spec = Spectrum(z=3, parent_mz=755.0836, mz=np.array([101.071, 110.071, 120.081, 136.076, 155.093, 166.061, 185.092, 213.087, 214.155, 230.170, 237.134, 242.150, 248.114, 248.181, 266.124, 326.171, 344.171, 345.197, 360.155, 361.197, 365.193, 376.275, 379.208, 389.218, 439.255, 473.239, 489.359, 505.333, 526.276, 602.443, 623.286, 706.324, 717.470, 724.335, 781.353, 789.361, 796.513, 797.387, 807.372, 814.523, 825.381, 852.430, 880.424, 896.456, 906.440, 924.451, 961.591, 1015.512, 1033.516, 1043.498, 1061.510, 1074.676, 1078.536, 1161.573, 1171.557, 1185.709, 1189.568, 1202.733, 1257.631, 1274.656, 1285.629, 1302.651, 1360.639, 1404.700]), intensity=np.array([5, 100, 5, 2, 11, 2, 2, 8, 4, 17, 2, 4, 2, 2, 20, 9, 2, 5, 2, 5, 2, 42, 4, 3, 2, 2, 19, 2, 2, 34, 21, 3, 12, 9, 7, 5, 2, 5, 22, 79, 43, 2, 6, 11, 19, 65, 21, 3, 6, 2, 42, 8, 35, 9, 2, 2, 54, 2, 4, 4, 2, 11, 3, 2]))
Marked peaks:
110.07	imm(H)
814.52	y5
924.45	b6
1189.57	b8
825.38	b5
1061.51	b7
376.28	y1
602.44	y3
807.37	b5-H2O
623.29	b3
961.59	y6
266.12	HQ internal
906.44	b6-H2O
489.36	y2
230.17	whole tag
717.47	y4
896.46	a6
1302.65	b9
724.34	b4
326.17	PDL internal
1161.57	a8
1074.68	y7
213.09	PD internal
1033.52	a7
120.08	imm(F)
345.20	b1
101.07	imm(Q)
797.39	a5
214.16	QL-CO internal
242.15	QL internal
379.21	HQL internal
1274.66	a9
706.32	b4-H2O
389.22	QLF internal
136.08	imm(Y)
1185.71	y8-NH3
365.19	VHQ internal
237.13	VH internal
360.16	FPD internal
1285.63	b9-NH3
526.28	HQLF internal
1043.50	b7-H2O
1171.56	b8-H2O
796.51	y5-H2O
473.24	LFPD internal
185.09	PD-CO internal
1202.73	y8
439.26	PDLI internal
Best match: [TMT6plex]-DYDTTVHQLFPDLIK[TMT6plex]
How sure: 99%
Runners-up: n/a
Formula: C99[13C]8H165N21[15N]2O30
Precursor mass error: -0.5 ppm
Matched intensity: 89%
Neutral mass: 2262.229 Da

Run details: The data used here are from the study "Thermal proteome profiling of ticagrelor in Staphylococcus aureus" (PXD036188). The sample was taken from Staphylococcus aureus. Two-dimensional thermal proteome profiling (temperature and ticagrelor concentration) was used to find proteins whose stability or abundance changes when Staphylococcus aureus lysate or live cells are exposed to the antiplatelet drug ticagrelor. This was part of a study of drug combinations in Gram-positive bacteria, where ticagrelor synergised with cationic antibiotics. Digestion protease: trypsin. The measurements were made on Q Exactive.